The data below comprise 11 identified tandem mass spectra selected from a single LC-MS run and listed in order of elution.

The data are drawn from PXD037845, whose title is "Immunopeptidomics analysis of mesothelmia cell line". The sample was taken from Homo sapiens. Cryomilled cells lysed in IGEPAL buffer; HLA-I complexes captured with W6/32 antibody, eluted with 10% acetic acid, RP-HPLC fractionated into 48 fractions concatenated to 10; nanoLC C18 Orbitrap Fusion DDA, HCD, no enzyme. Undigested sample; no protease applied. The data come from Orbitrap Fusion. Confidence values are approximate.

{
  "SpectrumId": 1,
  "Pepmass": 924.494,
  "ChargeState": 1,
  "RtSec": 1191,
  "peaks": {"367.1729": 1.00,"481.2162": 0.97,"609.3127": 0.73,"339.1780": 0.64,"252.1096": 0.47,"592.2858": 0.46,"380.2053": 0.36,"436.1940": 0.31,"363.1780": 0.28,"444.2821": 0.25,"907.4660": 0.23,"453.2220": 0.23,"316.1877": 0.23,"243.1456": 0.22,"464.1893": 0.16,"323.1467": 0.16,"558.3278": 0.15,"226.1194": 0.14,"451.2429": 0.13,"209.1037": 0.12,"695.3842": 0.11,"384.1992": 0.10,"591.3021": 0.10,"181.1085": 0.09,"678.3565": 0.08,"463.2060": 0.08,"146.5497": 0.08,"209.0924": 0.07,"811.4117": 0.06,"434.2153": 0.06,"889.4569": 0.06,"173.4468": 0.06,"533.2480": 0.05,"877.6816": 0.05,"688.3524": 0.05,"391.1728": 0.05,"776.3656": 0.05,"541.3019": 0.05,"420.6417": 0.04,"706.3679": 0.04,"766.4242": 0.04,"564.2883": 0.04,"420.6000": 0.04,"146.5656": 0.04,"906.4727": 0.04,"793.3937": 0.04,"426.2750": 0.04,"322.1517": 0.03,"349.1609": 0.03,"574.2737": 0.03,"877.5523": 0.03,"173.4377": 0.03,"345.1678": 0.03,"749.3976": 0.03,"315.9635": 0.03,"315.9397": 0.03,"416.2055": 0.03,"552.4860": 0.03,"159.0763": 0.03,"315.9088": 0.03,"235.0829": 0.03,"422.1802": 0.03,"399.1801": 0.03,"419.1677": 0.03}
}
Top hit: SAAHNKPSL (0.99)
Modified residues: none | Organism: Homo sapiens | Stretches of unproven order: S1-A2
Assignments: 159.0763 is b2, 181.1085 is internal AH-CO, 209.1037 is internal AH, 243.1456 is internal NK, 252.1096 is internal HN, 316.1877 is y3, 323.1467 is internal AHN, 339.1780 is a4, 349.1609 is b4-H2O, 367.1729 is b4, 380.2053 is internal HNK, 426.2750 is y4-H2O, 444.2821 is y4, 451.2429 is internal AHNK, 453.2220 is a5, 463.2060 is b5-H2O, 464.1893 is b5-NH3, 481.2162 is b5, 541.3019 is y5-NH3, 558.3278 is y5, 591.3021 is b6-H2O, 592.2858 is b6-NH3, 609.3127 is b6, 678.3565 is y6-NH3, 688.3524 is b7-H2O, 695.3842 is y6, 706.3679 is b7, 749.3976 is y7-NH3, 766.4242 is y7, 776.3656 is b8-NH3, 793.3937 is b8, 906.4727 is parent-H2O, 907.4660 is parent-NH3

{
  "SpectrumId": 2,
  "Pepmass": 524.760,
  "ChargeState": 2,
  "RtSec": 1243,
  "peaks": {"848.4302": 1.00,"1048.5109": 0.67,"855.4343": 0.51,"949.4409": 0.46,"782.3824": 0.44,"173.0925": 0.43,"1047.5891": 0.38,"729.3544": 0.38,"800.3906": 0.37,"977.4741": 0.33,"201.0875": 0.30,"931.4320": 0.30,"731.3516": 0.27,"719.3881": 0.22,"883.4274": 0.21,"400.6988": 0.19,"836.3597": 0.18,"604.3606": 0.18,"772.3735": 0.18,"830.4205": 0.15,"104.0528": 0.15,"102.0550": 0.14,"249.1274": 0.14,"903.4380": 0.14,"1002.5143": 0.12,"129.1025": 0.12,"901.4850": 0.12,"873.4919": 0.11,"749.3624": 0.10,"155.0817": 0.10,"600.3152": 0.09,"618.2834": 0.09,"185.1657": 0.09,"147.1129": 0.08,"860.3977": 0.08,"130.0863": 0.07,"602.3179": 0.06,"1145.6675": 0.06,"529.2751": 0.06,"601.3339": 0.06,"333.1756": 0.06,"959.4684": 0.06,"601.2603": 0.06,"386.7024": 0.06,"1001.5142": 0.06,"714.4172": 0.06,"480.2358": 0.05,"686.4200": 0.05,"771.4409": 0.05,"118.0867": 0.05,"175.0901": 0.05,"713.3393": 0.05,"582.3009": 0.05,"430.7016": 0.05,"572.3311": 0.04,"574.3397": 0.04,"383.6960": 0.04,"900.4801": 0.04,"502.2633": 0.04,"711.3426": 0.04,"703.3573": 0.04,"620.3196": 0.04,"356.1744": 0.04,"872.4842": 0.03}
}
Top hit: AEEDRKAMV (0.99)
Modified residues: none | Organism: Homo sapiens | Stretches of unproven order: none
Assignments: 102.0550 is imm. E, 104.0528 is imm. M, 118.0867 is y1, 173.0925 is a2, 201.0875 is b2, 249.1274 is y2, 356.1744 is b6-H2O^2, 400.6988 is b7^2, 480.2358 is y8-H2O^2, 529.2751 is internal EDRK, 601.2603 is b5, 604.3606 is y5, 711.3426 is b6-H2O, 719.3881 is y6, 729.3544 is b6, 782.3824 is b7-H2O, 800.3906 is b7, 830.4205 is y7-H2O, 848.4302 is y7, 903.4380 is a8, 931.4320 is b8, 959.4684 is y8-H2O, 977.4741 is y8, 1048.5109 is parent

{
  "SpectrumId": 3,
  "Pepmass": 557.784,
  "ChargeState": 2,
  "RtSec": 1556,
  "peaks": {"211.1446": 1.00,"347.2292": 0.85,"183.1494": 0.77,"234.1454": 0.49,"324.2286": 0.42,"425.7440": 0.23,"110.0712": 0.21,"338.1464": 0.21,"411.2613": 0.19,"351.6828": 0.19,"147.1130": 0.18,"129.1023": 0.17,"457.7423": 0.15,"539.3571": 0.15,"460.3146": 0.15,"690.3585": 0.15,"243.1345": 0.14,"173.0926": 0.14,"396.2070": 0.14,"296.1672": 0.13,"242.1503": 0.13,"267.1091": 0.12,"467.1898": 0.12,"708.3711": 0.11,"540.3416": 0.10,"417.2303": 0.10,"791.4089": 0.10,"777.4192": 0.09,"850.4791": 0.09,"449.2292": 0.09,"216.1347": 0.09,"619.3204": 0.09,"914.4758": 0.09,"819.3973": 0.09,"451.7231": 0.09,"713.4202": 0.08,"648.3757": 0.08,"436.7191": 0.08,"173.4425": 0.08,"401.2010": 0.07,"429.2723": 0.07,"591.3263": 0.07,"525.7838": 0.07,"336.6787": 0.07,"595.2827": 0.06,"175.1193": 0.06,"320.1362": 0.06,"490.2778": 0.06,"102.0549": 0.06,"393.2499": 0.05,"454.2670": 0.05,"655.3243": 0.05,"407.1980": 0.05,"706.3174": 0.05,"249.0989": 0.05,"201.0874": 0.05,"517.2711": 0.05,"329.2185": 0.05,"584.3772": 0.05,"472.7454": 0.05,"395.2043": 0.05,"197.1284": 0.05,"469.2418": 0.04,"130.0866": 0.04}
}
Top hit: AEHEKLM[+15.9949]QL (0.99)
Modified residues: oxidation on M7 | Organism: Homo sapiens | Stretches of unproven order: A1-E2, M7-L9
Assignments: 102.0549 is imm. E, 110.0712 is imm. H, 173.0926 is a2, 201.0874 is b2, 242.1503 is y2-H2O, 243.1345 is y2-NH3, 320.1362 is b3-H2O, 338.1464 is b3, 407.1980 is y3, 425.7440 is y7-CH4SO^2, 449.2292 is y7-NH3^2, 457.7423 is y7^2, 467.1898 is b4, 525.7838 is parent-CH4SO^2, 584.3772 is y5-CH4SO, 595.2827 is b5, 648.3757 is y5, 690.3585 is b6-H2O, 708.3711 is b6, 713.4202 is y6-CH4SO, 777.4192 is y6, 791.4089 is b7-CH4SO, 850.4791 is y7-CH4SO, 914.4758 is y7

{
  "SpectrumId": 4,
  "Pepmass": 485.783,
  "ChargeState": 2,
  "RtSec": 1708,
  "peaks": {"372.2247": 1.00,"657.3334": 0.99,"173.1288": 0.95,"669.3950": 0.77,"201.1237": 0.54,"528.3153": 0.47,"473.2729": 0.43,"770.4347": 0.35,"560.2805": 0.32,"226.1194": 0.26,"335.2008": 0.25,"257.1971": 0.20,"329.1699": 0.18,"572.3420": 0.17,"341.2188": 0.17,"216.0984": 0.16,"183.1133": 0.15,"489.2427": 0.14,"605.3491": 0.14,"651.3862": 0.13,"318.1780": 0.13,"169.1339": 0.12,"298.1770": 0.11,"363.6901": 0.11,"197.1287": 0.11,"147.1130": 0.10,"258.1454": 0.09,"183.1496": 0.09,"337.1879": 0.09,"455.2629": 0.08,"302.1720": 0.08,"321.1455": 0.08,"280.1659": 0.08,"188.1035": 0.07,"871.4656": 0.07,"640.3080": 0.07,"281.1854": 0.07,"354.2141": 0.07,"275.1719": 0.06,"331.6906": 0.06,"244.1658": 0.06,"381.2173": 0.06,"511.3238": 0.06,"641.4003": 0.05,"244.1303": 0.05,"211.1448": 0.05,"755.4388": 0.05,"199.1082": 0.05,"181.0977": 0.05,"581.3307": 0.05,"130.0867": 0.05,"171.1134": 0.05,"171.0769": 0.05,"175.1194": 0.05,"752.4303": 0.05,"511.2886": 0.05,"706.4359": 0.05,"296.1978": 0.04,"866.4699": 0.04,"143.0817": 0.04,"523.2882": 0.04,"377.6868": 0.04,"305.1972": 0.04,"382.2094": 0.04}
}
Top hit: SLTPVTPQK (0.99)
Modified residues: none | Organism: Homo sapiens | Stretches of unproven order: S1-L2
Assignments: 130.0867 is y1-NH3, 147.1130 is y1, 169.1339 is internal PV-CO, 171.1134 is internal TP-CO, 173.1288 is a2, 181.0977 is internal TP-H2O, 183.1133 is b2-H2O, 197.1287 is internal PV, 199.1082 is internal TP, 201.1237 is b2, 226.1194 is internal PQ, 258.1454 is y2-NH3, 275.1719 is y2, 280.1659 is internal TPV-H2O, 298.1770 is internal TPV, 302.1720 is b3, 335.2008 is y6^2, 354.2141 is y3-H2O, 372.2247 is y3, 381.2173 is b4-H2O, 455.2629 is y4-H2O, 473.2729 is y4, 523.2882 is internal PVTPQ, 572.3420 is y5, 581.3307 is b6-H2O, 651.3862 is y6-H2O, 669.3950 is y6, 752.4303 is y7-H2O, 770.4347 is y7
Apparently also in the isolation window: NTNIPIGNK (2+, m/z 485.77): 216.0984 is b2, 318.1780 is y3, 528.3153 is y5, 641.4003 is y6, 755.4388 is y7

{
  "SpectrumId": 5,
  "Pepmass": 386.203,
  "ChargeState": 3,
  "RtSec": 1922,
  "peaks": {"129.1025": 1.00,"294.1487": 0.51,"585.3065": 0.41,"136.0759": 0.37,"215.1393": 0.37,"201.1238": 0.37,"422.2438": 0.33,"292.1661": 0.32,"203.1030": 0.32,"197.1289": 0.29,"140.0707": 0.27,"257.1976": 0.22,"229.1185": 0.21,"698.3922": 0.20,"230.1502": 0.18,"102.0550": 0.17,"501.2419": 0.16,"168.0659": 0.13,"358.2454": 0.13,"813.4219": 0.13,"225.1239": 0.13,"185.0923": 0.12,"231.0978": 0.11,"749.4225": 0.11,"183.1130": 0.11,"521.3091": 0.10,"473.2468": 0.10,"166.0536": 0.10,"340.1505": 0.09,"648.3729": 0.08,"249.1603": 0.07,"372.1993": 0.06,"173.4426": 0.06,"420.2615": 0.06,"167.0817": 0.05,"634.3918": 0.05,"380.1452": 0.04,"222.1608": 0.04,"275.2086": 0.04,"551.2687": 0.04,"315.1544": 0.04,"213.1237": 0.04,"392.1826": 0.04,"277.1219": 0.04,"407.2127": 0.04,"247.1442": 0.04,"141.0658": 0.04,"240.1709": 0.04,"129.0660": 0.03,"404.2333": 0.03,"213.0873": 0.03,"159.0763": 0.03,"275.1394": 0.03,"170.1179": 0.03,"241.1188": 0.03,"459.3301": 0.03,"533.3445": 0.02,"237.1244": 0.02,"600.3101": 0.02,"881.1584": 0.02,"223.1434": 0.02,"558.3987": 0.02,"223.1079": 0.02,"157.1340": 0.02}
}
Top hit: TELDLYKKM[+15.9949] (0.99)
Modified residues: oxidation on M9 | Organism: Homo sapiens | Stretches of unproven order: T1-E2
Assignments: 102.0550 is imm. E, 136.0759 is imm. Y, 166.0536 is y1, 203.1030 is a2, 213.0873 is b2-H2O, 230.1502 is y2-CH4SO, 231.0978 is b2, 277.1219 is y2-NH3, 294.1487 is y2, 358.2454 is y3-CH4SO, 392.1826 is internal DLY, 404.2333 is y3-H2O, 407.2127 is y6^2, 420.2615 is internal YKK, 422.2438 is y3, 521.3091 is y4-CH4SO, 533.3445 is internal LYKK, 585.3065 is y4, 634.3918 is y5-CH4SO, 698.3922 is y5, 749.4225 is y6-CH4SO, 813.4219 is y6

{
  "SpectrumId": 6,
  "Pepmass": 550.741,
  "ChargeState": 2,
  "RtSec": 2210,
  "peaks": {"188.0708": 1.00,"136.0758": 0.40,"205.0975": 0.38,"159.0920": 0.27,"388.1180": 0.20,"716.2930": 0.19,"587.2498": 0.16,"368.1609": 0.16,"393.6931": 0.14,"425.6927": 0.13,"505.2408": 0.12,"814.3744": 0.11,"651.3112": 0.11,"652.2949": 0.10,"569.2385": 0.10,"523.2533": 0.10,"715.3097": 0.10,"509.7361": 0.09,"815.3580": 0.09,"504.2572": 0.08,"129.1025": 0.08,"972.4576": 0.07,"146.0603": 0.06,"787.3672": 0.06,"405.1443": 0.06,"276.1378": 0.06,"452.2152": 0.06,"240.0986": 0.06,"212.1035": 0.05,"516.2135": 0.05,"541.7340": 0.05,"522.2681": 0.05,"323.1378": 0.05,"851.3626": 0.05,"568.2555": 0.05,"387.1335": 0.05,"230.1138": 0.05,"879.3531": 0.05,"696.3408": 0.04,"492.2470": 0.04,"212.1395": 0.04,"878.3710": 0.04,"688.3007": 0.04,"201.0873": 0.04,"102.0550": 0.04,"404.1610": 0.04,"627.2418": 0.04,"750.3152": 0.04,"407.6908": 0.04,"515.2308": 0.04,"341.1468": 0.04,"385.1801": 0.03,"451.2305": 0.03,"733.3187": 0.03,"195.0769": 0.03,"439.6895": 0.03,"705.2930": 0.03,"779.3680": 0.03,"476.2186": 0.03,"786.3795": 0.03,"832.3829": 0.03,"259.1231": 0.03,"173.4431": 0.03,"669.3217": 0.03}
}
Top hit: QEM[+15.9949]KAEYW (0.90)
Modified residues: oxidation on M3 | Organism: Homo sapiens | Stretches of unproven order: Q1-M3, K4-E6
Assignments: 102.0550 is imm. E, 136.0758 is imm. Y, 159.0920 is imm. W, 201.0873 is internal AE, 205.0975 is y1, 230.1138 is a2, 240.0986 is b2-H2O, 276.1378 is internal M[+15.9949]K, 341.1468 is b3-CH4SO, 368.1609 is y2, 387.1335 is b3-H2O, 388.1180 is b3-NH3, 405.1443 is b3, 439.6895 is b7-H2O^2, 476.2186 is internal EM[+15.9949]KA, 492.2470 is internal KAEY, 515.2308 is b4-H2O, 516.2135 is b4-NH3, 541.7340 is parent-H2O^2, 587.2498 is b5-NH3, 669.3217 is b6-CH4SO, 696.3408 is y5, 715.3097 is b6-H2O, 716.2930 is b6-NH3, 733.3187 is b6, 779.3680 is y6-CH4SO, 832.3829 is b7-CH4SO, 878.3710 is b7-H2O, 879.3531 is b7-NH3

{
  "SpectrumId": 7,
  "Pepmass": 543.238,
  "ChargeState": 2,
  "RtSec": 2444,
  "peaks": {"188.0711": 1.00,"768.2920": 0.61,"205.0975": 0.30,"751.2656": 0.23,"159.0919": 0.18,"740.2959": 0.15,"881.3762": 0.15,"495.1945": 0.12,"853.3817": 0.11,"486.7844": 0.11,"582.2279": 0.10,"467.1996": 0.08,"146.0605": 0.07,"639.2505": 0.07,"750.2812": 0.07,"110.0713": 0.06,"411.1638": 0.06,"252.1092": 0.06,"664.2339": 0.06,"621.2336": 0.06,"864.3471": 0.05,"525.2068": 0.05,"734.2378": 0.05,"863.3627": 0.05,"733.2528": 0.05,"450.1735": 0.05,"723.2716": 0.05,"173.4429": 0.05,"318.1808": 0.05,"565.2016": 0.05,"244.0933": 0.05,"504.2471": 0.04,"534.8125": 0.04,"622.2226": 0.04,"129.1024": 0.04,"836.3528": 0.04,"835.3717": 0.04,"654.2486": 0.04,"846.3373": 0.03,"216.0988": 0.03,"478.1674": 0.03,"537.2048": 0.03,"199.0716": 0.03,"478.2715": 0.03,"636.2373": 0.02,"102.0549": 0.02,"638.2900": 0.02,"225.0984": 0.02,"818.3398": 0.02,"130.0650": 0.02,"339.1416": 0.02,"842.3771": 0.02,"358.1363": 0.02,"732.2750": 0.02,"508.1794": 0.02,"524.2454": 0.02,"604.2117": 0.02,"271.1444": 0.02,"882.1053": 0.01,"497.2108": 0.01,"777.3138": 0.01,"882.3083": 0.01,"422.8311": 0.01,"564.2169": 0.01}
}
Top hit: NENHSGELW (0.99)
Modified residues: none | Organism: Homo sapiens | Stretches of unproven order: N1-E2
Assignments: 102.0549 is imm. E, 110.0713 is imm. H, 159.0919 is imm. W, 205.0975 is y1, 216.0988 is a2, 225.0984 is internal HS, 244.0933 is b2, 252.1092 is internal NH, 318.1808 is y2, 339.1416 is internal NHS, 358.1363 is b3, 411.1638 is internal HSGE, 467.1996 is a4, 478.1674 is b4-NH3, 495.1945 is b4, 504.2471 is y4, 564.2169 is b5-H2O, 565.2016 is b5-NH3, 582.2279 is b5, 621.2336 is b6-H2O, 622.2226 is b6-NH3, 639.2505 is b6, 740.2959 is a7, 750.2812 is b7-H2O, 751.2656 is b7-NH3, 768.2920 is b7, 842.3771 is y7, 853.3817 is a8, 863.3627 is b8-H2O, 864.3471 is b8-NH3, 881.3762 is b8

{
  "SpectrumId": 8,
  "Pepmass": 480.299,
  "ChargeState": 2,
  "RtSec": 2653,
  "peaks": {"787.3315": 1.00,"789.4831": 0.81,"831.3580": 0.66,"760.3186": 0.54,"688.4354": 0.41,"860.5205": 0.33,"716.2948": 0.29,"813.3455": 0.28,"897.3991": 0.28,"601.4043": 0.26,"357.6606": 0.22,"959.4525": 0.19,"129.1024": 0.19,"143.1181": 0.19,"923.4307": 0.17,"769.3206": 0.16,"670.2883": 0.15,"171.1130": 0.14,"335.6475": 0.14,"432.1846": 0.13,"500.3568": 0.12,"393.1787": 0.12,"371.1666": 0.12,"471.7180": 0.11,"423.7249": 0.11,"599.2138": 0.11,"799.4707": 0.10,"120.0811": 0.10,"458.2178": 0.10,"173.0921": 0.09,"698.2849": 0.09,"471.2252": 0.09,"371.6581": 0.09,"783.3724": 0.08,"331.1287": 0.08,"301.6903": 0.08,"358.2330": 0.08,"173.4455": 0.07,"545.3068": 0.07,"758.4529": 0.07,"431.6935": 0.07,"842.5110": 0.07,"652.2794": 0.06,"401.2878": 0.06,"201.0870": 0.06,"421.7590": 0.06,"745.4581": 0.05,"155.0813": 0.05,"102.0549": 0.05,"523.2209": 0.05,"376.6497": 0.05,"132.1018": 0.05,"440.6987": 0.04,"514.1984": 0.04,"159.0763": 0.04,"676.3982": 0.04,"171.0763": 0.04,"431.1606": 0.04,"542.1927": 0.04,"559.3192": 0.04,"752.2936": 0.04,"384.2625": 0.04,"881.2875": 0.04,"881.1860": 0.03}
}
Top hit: VATSTVRIL (0.99)
Modified residues: none | Organism: Homo sapiens | Stretches of unproven order: R7-I8
Assignments: 132.1018 is y1, 143.1181 is a2, 171.1130 is b2, 384.2625 is y3-NH3, 401.2878 is y3, 421.7590 is y8-H2O^2, 500.3568 is y4, 601.4043 is y5, 688.4354 is y6, 789.4831 is y7, 842.5110 is y8-H2O, 860.5205 is y8

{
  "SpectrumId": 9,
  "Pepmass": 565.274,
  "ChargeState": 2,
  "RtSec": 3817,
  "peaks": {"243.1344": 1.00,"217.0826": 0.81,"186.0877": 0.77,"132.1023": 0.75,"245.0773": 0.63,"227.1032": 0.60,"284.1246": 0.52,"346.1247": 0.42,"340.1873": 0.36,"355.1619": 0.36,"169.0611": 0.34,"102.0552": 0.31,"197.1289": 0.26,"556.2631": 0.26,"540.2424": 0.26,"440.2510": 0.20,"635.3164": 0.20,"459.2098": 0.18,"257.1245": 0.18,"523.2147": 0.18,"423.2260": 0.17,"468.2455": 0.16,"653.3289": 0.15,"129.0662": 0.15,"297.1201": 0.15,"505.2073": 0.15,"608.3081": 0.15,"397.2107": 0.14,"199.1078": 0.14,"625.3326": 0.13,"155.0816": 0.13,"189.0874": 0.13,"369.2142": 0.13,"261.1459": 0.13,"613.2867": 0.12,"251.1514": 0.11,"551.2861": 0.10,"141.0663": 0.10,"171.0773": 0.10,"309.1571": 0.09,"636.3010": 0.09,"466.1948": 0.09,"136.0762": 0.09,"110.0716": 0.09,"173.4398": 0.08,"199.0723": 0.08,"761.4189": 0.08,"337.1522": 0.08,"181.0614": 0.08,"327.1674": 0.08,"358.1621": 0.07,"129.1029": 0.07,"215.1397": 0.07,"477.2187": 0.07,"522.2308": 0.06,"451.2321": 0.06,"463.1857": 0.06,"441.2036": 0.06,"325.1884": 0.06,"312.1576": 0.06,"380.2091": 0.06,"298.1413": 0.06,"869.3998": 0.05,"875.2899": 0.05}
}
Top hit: GQAGPEITDEL (0.99)
Modified residues: none | Organism: Homo sapiens | Stretches of unproven order: G1-Q2, G4-E6, T8-D9
Assignments: 102.0552 is imm. E, 132.1023 is y1, 169.0611 is b2-NH3, 186.0877 is b2, 243.1344 is y2-H2O, 257.1245 is b3, 261.1459 is y2, 284.1246 is internal GPE, 297.1201 is b4-NH3, 340.1873 is internal PEI, 346.1247 is internal TDE, 355.1619 is internal AGPE, 358.1621 is y3-H2O, 397.2107 is internal GPEI, 459.2098 is y4-H2O, 477.2187 is y4, 522.2308 is b6-H2O, 523.2147 is b6-NH3, 540.2424 is b6, 556.2631 is parent-H2O^2, 625.3326 is a7, 635.3164 is b7-H2O, 636.3010 is b7-NH3, 653.3289 is b7, 869.3998 is b9

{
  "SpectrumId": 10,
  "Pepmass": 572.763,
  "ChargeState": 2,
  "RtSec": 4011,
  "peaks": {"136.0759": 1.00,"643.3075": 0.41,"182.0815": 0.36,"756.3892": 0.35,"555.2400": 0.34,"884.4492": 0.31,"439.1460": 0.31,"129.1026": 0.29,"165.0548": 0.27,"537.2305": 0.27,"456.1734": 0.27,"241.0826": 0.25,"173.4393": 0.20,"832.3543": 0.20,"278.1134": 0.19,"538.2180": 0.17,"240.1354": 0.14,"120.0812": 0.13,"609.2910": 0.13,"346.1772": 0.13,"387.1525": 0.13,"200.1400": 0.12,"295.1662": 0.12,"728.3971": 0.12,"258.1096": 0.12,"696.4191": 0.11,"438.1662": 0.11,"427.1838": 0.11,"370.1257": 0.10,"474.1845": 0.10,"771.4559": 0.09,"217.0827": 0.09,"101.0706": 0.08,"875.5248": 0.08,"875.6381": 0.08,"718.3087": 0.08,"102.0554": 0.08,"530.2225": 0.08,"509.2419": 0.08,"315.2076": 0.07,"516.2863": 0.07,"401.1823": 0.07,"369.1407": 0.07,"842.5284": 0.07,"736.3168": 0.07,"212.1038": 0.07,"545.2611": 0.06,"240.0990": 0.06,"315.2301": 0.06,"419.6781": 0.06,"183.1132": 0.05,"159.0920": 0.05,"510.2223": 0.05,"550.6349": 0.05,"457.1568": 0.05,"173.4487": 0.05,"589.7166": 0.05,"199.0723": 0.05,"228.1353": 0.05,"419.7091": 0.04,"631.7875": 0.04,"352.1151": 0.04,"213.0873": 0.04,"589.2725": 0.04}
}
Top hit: QEESVYNLY (0.99)
Modified residues: none | Organism: Homo sapiens | Stretches of unproven order: Q1-E2, V5-Y6
Assignments: 101.0706 is a1, 102.0554 is imm. E, 136.0759 is imm. Y, 182.0815 is y1, 240.0990 is b2-H2O, 241.0826 is b2-NH3, 258.1096 is b2, 295.1662 is y2, 369.1407 is b3-H2O, 370.1257 is b3-NH3, 387.1525 is b3, 456.1734 is b4-H2O, 457.1568 is b4-NH3, 474.1845 is b4, 555.2400 is b5-H2O, 718.3087 is b6-H2O, 736.3168 is b6, 832.3543 is b7-H2O

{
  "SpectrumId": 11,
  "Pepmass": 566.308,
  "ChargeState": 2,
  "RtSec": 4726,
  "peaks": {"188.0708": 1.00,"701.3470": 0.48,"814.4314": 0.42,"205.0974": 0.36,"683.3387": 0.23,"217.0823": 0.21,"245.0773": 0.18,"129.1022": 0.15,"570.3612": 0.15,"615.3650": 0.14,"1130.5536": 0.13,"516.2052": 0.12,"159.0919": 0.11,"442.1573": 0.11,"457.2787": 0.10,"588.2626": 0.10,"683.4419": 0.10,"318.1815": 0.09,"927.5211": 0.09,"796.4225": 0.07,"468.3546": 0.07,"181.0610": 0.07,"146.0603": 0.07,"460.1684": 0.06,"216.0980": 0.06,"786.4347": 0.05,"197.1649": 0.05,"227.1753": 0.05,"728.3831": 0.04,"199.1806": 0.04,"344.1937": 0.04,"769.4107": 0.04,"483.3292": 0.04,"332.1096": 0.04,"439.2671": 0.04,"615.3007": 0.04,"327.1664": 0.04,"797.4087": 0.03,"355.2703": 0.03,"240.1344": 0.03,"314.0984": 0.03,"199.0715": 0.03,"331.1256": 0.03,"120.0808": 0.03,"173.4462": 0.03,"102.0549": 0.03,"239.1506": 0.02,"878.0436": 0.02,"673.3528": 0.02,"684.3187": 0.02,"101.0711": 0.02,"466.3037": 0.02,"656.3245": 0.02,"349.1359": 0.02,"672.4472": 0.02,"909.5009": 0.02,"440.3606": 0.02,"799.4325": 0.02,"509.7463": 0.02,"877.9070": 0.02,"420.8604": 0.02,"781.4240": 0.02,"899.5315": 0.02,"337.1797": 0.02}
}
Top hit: DESQKILIW (0.99)
Modified residues: none | Organism: Homo sapiens | Stretches of unproven order: D1-E2
Assignments: 101.0711 is imm. Q, 102.0549 is imm. E, 159.0919 is imm. W, 199.1806 is internal IL-CO, 205.0974 is y1, 216.0980 is internal SQ, 217.0823 is a2, 227.1753 is internal IL, 245.0773 is b2, 314.0984 is b3-H2O, 318.1815 is y2, 332.1096 is b3, 344.1937 is internal SQK, 355.2703 is internal KIL, 442.1573 is b4-H2O, 457.2787 is internal SQKI, 460.1684 is b4, 468.3546 is internal KILI, 483.3292 is internal QKIL, 588.2626 is b5, 672.4472 is y5, 673.3528 is a6, 683.3387 is b6-H2O, 684.3187 is b6-NH3, 701.3470 is b6, 786.4347 is a7, 796.4225 is b7-H2O, 797.4087 is b7-NH3, 814.4314 is b7, 909.5009 is b8-H2O, 927.5211 is b8